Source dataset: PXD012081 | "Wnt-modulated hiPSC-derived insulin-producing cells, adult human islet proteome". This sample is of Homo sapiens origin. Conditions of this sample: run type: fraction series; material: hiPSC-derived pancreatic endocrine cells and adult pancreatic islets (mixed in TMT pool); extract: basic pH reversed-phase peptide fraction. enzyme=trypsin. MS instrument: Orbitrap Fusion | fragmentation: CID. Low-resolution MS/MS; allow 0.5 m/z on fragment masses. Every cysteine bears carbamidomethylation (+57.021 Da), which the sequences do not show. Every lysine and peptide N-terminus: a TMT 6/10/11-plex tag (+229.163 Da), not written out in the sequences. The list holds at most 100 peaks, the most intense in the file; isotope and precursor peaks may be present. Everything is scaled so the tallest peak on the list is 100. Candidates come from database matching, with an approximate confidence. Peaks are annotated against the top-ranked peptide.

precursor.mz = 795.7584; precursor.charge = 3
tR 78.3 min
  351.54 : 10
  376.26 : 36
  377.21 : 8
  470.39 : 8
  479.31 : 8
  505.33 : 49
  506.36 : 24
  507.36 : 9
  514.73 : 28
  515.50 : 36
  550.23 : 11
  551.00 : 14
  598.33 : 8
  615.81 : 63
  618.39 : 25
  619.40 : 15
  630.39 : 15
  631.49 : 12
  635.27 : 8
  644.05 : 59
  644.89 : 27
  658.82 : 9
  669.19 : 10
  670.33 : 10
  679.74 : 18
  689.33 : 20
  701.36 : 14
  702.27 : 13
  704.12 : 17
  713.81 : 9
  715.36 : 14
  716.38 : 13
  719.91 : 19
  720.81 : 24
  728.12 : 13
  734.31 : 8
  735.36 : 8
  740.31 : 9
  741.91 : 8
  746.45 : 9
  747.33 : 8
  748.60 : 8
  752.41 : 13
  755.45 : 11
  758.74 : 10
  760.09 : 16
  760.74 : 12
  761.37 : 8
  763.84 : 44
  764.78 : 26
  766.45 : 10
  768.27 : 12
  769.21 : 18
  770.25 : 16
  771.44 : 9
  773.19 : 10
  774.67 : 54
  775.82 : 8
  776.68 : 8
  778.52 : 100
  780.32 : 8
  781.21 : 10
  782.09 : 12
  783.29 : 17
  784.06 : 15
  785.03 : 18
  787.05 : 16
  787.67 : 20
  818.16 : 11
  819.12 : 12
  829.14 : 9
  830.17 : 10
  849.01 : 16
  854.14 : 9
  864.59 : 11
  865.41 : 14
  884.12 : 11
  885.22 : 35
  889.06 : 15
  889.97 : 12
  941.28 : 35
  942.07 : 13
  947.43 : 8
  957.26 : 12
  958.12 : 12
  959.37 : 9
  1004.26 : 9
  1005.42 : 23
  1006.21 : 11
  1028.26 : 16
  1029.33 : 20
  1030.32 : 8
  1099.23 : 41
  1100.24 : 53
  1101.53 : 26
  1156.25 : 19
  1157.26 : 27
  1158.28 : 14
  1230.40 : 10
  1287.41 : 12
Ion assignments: 376.26: y1, 505.33: y2, 618.39: y3, 689.33: y4, 947.43: y6, 615.81: y9²⁺, 644.05: y10²⁺, 778.52: y13²⁺, 630.39: b4, 701.36: b5, 550.23: b9²⁺, 719.91: b13²⁺, 849.01: b15²⁺, 941.28: b17²⁺, 377.21: y1+i
Call: EGTLAQQAAGPQGEEALEK - 99%
Monoisotopic mass: 2384.2589 Da | Mass error: -2.3 ppm | Share of listed intensity explained: 27% | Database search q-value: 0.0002 | Protein match: MAP7 domain-containing protein 2 (MAP7D2, Q96T17) | Residues: 344-362 | Organism: Homo sapiens | Measured neutral mass: 2384.253 Da